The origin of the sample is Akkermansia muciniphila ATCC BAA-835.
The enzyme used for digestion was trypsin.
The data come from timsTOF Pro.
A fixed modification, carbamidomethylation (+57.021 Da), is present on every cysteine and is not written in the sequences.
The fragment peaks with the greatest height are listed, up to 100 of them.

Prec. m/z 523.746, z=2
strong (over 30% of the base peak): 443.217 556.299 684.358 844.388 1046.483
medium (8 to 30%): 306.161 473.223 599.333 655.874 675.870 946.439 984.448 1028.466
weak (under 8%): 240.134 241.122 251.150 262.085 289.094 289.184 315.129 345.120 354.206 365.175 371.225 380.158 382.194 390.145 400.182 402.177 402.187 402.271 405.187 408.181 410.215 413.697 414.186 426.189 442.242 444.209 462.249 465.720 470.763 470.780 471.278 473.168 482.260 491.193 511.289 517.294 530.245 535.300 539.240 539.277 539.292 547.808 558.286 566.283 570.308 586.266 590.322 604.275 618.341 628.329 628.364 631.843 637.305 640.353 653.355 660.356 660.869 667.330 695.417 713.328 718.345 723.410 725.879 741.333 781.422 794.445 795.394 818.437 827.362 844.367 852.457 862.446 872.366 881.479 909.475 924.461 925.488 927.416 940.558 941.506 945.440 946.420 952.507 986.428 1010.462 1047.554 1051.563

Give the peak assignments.
306.161 y2 +MR, 443.217 y3 +H, 556.299 y4 +L, 684.358 y5 +Q, 844.388 y6 +C, 945.440 y7 +T, 473.223 y7 2+, 491.193 b4, 604.275 b5 +L, 741.333 b6 +H, 872.366 b7 +M, 426.189 y3-NH3, 539.277 y4-NH3, 667.330 y5-NH3, 827.362 y6-NH3, 414.186 y6-NH3 2+, 927.416 y7-H2O, 345.120 b3-H2O, 586.266 b5-H2O, 1046.483 parent, 251.150 internal-LH, 262.085 internal-TC, 289.094 internal-CQ, 390.145 internal-TCQ, 402.177 internal-CQL, 539.240 internal-CQLH

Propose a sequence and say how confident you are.
TTCQLHMR - 0.99

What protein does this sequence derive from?
4Fe-4S ferredoxin iron-sulfur binding domain protein (Amuc_0984, B2UQS8), residues 86 to 93.

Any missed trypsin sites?
No missed sites.